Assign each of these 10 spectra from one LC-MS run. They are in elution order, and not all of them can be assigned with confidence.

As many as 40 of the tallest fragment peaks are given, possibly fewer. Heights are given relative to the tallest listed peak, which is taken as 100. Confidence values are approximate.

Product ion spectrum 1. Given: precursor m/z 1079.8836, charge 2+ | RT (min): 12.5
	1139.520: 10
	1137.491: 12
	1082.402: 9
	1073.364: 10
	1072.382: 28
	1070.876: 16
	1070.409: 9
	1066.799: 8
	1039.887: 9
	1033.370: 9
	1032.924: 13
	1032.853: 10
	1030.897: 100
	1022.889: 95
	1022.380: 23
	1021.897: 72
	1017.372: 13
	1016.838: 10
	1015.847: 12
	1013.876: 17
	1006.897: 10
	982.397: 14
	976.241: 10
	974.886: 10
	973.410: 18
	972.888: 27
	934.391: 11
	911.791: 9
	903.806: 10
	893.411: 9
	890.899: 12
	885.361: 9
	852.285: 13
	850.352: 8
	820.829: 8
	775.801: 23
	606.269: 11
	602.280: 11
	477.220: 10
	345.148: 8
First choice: KAENSSNEEETS[+79.9663]S[+79.9663]EGNMR 20%; KAENSSNEEET[+79.9663]SS[+79.9663]EGNMR 10%; KAENSSNEEET[+79.9663]S[+79.9663]SEGNMR 5%; KAENS[+79.9663]SNEEETSS[+79.9663]EGNMR 5%; something else 60%
Peak identities, taking the likeliest candidate:
  477.220 y4
  606.269 y5
  1015.847 y17^2
  1072.382 y9-98
  1030.897 p-98^2
  1070.876 p-18^2

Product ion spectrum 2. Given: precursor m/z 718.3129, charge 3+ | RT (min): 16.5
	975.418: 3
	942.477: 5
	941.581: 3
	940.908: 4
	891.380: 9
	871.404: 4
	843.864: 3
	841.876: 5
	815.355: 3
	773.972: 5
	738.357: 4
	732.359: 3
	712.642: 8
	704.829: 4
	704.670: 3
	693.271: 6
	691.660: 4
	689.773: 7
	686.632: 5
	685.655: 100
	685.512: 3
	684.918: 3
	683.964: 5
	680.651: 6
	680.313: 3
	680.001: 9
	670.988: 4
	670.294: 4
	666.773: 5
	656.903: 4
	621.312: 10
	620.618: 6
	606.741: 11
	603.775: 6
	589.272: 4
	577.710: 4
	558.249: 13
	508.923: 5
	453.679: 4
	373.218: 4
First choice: SGQGS[+79.9663]DRGSGSRPGIEGDTPR 45%; SGQGSDRGS[+79.9663]GSRPGIEGDTPR 20%; S[+79.9663]GQGSDRGSGSRPGIEGDTPR 20%; something else 15%
Source protein: Isoform LCRMP-4 of Dihydropyrimidinase-related protein 3 (DPYSL3, Q14195-2)
Peak identities, taking the likeliest candidate:
  373.218 y3
  621.312 y12^2
  940.908 y18^2
  606.741 b12^2
  670.294 b7-98
  841.876 b18-98^2
  685.655 p-98^3
  712.642 p-17^3

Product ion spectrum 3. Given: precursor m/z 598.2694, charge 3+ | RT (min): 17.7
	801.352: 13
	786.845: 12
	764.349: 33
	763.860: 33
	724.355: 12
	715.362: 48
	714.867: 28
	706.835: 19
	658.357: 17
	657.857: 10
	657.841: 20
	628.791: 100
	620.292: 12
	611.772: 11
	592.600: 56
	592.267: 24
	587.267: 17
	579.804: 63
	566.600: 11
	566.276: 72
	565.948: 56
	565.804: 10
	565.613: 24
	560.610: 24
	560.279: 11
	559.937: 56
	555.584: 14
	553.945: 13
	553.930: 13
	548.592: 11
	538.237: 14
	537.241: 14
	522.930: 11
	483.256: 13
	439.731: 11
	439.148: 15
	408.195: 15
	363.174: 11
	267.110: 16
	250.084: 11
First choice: EHNGVPPSPDRAPPS[+79.9663]R 35%; EHNGVPPS[+79.9663]PDRAPPSR 20%; something else 45%
Peak identities, taking the likeliest candidate:
  628.791 y11^2
  706.835 y13^2
  763.860 y14^2
  267.110 b2
  537.241 b5
  579.804 y11-98^2
  657.841 y13-98^2
  714.867 y14-98^2
  801.352 b8-17
  620.292 b12-18^2
  565.613 p-98^3
  592.267 p-18^3
  592.600 p-17^3
  715.362 y14-98^2 M+1

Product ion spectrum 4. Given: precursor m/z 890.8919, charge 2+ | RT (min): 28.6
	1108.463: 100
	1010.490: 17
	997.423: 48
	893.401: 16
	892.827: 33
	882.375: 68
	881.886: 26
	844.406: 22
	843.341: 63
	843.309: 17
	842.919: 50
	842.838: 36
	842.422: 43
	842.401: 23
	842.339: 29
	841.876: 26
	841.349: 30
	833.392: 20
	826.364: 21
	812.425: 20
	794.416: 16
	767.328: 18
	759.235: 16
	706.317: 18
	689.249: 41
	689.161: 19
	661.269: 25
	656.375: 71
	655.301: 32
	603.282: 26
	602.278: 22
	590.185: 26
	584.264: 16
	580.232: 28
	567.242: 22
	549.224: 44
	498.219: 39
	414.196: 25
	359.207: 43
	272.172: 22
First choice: QVGETSAPGDTLDGT[+79.9663]PR 75%; QVGETSAPGDT[+79.9663]LDGTPR 15%
Source protein: Rho guanine nucleotide exchange factor 12 (ARHGEF12, Q9NZN5)
Peak identities, taking the likeliest candidate:
  272.172 y2
  1108.463 y10
  414.196 b4
  602.278 b6
  1010.490 y10-98
  498.219 b5-17
  584.264 b6-18
  655.301 b7-18
  881.886 p-18^2
  882.375 p-17^2

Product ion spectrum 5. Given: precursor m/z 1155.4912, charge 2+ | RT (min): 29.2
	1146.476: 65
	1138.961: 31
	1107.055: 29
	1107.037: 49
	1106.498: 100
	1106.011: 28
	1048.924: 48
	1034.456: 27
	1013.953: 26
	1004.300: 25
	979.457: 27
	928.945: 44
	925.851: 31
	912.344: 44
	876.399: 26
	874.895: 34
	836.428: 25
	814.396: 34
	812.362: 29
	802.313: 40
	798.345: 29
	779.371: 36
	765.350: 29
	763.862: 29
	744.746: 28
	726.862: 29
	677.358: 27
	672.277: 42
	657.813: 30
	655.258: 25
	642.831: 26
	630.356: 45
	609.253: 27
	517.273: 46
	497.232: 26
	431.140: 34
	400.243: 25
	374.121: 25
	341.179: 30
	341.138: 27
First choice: EDEGEIQPENKEDS[+79.9663]IENVR 90%
Modified residues: phosphorylation on S14
Monoisotopic mass: 2308.9696 Da
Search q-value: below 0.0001
Source protein: Shootin-1 (SHTN1, A0MZ66)
Peak identities:
  517.273 y4
  630.356 y5
  374.121 b3
  431.140 b4
  814.396 y7-98
  657.813 y11-98^2
  655.258 b6-18
  1106.498 p-98^2
  1146.476 p-18^2

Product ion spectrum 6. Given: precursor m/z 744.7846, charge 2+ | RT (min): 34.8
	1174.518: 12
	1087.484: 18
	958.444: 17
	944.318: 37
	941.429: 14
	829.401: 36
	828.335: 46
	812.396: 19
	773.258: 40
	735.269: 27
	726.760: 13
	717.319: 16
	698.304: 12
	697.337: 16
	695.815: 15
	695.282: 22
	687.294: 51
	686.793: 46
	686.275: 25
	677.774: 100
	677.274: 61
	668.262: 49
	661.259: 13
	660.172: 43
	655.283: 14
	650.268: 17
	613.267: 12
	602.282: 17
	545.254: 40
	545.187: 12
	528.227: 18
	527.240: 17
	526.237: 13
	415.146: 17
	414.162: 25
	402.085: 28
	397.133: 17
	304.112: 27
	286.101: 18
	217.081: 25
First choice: ESTNLGNLEESS[+79.9663]E 70%; ESTNLGNLEES[+79.9663]SE 25%
Source protein: Rab proteins geranylgeranyltransferase component A 1 (CHM, P24386)
Peak identities, taking the likeliest candidate:
  402.085 y3
  660.172 y5
  773.258 y6
  944.318 y8
  217.081 b2
  545.254 b5
  829.401 b8
  958.444 b9
  1087.484 b10
  1174.518 b11
  304.112 y3-98
  414.162 b4-18
  415.146 b4-17
  527.240 b5-18
  528.227 b5-17
  698.304 b7-18

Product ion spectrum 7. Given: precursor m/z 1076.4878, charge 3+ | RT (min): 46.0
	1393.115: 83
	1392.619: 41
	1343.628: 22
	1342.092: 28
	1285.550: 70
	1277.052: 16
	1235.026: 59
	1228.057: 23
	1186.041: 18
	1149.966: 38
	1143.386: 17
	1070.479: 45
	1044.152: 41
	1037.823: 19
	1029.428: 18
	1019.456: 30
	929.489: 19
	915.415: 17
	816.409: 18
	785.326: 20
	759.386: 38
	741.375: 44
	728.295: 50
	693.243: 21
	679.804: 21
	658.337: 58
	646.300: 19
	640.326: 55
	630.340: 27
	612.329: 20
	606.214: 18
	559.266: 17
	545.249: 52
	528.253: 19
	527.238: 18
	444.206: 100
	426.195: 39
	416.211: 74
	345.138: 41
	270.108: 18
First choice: ATDGVTLTGINQTGDQSLPSKPSS[+79.9663]VSSY[+79.9663]EK 30%; ATDGVTLTGINQTGDQSLPSKPS[+79.9663]SVSSY[+79.9663]EK 20%; ATDGVTLTGINQTGDQSLPSKPSS[+79.9663]VSS[+79.9663]YEK 10%; ATDGVTLTGINQTGDQSLPSKPS[+79.9663]SVSS[+79.9663]YEK 10%; something else 30%
Peak identities, taking the likeliest candidate:
  606.214 y4
  693.243 y5
  1143.386 y9
  728.295 y12^2
  1149.966 y20^2
  1235.026 y22^2
  1285.550 y23^2
  1342.092 y24^2
  1392.619 y25^2
  345.138 b4
  444.206 b5
  545.249 b6
  658.337 b7
  759.386 b8
  816.409 b9
  929.489 b10
  1186.041 y22-98^2
  1343.628 y25-98^2
  270.108 b3-18
  426.195 b5-18
  527.238 b6-18
  640.326 b7-18
  741.375 b8-18
  416.211 a5
  630.340 a7
  1070.479 p-18^3
  1393.115 y25^2 M+1

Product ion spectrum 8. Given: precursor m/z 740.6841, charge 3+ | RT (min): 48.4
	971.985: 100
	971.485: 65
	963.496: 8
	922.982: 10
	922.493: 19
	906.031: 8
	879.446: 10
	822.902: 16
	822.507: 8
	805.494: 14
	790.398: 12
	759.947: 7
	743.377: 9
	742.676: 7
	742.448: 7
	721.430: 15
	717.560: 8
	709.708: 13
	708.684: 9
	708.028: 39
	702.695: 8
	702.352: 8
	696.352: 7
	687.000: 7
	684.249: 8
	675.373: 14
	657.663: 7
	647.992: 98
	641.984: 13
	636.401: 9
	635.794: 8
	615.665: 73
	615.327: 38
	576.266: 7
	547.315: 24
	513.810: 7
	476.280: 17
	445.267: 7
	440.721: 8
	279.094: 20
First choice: YDPSLKPLSVS[+79.9663]YDQATSLR 45%; YDPSLKPLS[+79.9663]VSYDQATSLR 40%; something else 15%
Source protein: Carbonic anhydrase 2 (CA2, P00918)
Peak identities, taking the likeliest candidate:
  476.280 y4
  547.315 y5
  675.373 y6
  790.398 y7
  822.902 y14^2
  879.446 y15^2
  971.485 y17^2
  647.992 y17^3
  279.094 b2
  576.266 b5
  922.493 y17-98^2
  708.028 p-98^3
  636.401 int. PSLKPL
  971.985 y17^2 M+1

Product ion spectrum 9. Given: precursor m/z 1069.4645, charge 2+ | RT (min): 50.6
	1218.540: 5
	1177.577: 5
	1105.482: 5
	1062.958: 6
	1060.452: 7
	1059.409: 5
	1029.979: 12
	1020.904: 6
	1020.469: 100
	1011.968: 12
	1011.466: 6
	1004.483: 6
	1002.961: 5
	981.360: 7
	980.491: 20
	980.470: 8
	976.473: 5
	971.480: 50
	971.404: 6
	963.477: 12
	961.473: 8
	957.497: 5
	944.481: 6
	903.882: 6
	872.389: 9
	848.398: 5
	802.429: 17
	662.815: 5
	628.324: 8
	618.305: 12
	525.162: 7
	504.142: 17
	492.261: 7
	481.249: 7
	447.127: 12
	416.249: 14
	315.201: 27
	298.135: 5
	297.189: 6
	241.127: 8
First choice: TRPGS[+79.9663]FQS[+79.9663]LSDALSDTPAK 55%; T[+79.9663]RPGSFQS[+79.9663]LSDALSDTPAK 25%; something else 20%
Peak identities, taking the likeliest candidate:
  315.201 y3
  416.249 y4
  618.305 y6
  802.429 y8
  1004.483 y10
  297.189 y3-18
  241.127 b2-17
  481.249 b5-98
  1020.469 p-98^2
  1060.452 p-18^2

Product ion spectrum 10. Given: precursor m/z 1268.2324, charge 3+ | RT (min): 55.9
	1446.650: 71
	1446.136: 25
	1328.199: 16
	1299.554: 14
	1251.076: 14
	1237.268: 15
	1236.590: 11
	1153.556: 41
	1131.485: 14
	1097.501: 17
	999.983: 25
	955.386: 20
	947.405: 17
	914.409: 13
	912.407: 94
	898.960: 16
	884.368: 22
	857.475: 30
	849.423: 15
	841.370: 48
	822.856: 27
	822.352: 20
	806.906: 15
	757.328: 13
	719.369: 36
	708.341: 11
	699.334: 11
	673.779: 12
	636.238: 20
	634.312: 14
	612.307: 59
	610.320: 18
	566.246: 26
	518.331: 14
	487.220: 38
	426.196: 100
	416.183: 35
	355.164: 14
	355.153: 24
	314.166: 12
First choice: [+42.0106]-MEIAPQEAPPVPGADGDIEEAPAEAGSPSPAS[+79.9663]PPADGR 80%; [+42.0106]-MEIAPQEAPPVPGADGDIEEAPAEAGSPS[+79.9663]PASPPADGR 10%
Source protein: Protein phosphatase 1 regulatory subunit 37 (PPP1R37, O75864)
Peak identities, taking the likeliest candidate:
  612.307 y6
  947.405 y9
  1131.485 y11
  566.246 y11^2
  673.779 y14^2
  822.352 y17^2
  1299.554 y27^2
  1446.136 y30^2
  416.183 b3
  487.220 b4
  841.370 b7
  912.407 b8
  849.423 y9-98
  426.196 int. APQE
  822.856 y17^2 M+1

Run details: The sample is from Homo sapiens. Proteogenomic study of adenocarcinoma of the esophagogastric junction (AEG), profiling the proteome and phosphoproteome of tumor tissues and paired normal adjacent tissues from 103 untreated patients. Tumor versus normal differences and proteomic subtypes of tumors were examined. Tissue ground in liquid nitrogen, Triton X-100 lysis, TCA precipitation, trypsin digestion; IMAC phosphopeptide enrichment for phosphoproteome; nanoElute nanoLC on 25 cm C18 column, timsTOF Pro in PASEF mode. Digestion: trypsin.